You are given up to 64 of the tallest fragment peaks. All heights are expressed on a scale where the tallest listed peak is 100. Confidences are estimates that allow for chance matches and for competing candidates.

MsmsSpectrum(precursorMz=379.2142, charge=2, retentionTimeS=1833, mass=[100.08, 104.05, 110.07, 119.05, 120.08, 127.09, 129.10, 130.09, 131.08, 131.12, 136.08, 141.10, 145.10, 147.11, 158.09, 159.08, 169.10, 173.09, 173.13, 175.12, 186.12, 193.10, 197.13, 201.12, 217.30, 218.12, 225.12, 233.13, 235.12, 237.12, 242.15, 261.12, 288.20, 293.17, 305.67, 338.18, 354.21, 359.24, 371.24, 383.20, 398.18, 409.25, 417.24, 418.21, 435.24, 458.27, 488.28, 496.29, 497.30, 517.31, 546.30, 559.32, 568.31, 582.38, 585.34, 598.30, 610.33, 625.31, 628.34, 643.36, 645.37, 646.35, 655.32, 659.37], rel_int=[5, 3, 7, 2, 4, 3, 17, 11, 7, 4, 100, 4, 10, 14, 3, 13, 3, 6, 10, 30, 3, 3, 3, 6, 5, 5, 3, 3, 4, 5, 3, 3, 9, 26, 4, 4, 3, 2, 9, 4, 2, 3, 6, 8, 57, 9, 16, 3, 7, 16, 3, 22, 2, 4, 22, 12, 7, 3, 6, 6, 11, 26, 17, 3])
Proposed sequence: ATPAELR - firm, 99%
Mods: none
Molecular formula: C32H56N10O11
Intensity explained: 21%
Bond coverage: 5 of 6
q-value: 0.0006
Species: Homo sapiens
Precursor neutral mass: 756.414 Da
Order not shown by the fragments: A1-T2
Labelled peaks: y1 (175.12); y5(2+) (293.17); y5 (585.34); y4 (488.28); a2 (145.10); y2 (288.20); b2 (173.09); y3 (417.24); y1-NH3 (158.09); a3 (242.15); y5-NH3 (568.31)

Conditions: The sample derives from Homo sapiens. Sample details: material: brain tissue; clinical group: idiopathic Parkinson's disease. The peptides come from proteins digested with trypsin. Instrument used: Q Exactive HF. Fragmentation used: HCD.